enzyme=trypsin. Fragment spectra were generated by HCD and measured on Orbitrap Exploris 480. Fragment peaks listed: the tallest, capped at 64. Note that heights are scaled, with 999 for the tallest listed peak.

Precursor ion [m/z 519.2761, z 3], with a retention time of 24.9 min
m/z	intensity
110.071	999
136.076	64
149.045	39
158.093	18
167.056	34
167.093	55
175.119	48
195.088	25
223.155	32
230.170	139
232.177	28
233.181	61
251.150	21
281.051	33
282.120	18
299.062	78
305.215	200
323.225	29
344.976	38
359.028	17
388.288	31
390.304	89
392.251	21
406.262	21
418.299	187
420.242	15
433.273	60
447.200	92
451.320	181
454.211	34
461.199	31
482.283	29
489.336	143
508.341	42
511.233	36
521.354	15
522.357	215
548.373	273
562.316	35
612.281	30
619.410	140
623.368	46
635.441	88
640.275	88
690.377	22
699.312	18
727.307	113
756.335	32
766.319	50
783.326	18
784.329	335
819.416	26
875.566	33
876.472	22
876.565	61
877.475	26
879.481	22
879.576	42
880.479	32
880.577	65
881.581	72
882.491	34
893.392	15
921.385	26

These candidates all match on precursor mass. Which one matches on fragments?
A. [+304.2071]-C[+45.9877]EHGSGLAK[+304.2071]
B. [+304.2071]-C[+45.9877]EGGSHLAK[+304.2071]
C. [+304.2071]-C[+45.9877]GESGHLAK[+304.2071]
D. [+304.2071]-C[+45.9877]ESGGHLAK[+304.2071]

Best fit: C
Matched b and y ions stand at 6 for A, 8 for B, 10 for C and 8 for D.

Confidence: firm
What each peak is:
110.07,imm(H)
167.09,internal-GH-CO
195.09,internal-GH
223.16,internal-HL-CO
251.15,internal-HL
282.12,internal-SGH
305.22,tag ion
451.32,y1
454.21,b1
461.20,b6++
511.23,b2
522.36,y2
612.28,a3
635.44,y3
640.28,b3
699.31,a4
727.31,b4
756.34,a5
766.32,b5-H2O
784.33,b5
893.39,a6
921.39,b6